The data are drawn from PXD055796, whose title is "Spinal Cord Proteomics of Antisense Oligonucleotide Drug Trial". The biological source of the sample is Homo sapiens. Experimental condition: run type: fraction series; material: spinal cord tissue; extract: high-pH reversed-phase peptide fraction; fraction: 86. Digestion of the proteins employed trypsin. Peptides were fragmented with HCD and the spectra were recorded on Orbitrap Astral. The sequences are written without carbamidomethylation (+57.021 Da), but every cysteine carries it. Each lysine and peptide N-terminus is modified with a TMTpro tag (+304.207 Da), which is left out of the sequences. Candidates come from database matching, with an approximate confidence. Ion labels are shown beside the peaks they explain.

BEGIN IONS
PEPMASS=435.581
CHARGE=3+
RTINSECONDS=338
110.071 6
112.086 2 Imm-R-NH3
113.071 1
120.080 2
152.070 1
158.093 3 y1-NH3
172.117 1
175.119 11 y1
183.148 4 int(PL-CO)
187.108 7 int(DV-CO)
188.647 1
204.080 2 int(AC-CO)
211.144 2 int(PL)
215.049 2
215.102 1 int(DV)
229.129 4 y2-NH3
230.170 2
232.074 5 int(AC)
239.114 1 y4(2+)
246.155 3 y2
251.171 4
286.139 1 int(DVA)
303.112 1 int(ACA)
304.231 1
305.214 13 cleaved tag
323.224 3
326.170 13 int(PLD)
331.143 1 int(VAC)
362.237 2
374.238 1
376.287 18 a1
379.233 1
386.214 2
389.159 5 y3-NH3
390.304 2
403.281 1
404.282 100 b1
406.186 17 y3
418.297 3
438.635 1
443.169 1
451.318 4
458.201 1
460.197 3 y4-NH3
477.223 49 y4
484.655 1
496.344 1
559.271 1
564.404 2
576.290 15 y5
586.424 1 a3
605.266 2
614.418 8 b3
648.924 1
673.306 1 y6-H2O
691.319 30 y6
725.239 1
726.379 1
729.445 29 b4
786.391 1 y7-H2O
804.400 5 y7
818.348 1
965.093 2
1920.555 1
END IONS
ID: VPLDVACAR
Chance of being right: 0.99
Modified residues: only the fixed ones
Molecular formula: C50[13C]7H98N14[15N]2O16S
Theoretical neutral mass: 1303.7243 Da
Share of listed intensity explained: 86%
Backbone bonds with an ion: 8 of 8
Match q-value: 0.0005
Protein: Plectin (PLEC, Q15149)
Protein positions: 3289-3297
Taxon: Homo sapiens
Precursor neutral mass: 1303.721 Da